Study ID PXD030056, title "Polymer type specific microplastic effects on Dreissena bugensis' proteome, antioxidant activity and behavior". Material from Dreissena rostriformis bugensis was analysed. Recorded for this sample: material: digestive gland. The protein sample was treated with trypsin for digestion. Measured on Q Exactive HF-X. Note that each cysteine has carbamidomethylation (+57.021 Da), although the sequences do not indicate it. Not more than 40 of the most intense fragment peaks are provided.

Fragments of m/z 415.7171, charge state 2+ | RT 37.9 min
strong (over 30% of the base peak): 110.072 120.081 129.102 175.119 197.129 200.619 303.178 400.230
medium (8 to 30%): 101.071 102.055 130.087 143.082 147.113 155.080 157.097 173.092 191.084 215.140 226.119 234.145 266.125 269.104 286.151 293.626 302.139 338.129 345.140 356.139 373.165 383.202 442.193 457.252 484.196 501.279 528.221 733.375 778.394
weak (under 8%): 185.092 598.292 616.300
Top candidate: PSAADIEK
Assignment confidence: moderate
Observed mass: 829.420 Da
Peak annotations: 102.055 -> immonium E, 129.102 -> y1-H2O, 130.087 -> y1-NH3, 147.113 -> y1, 157.097 -> a2, 185.092 -> b2, 442.193 -> b5, 733.375 -> y7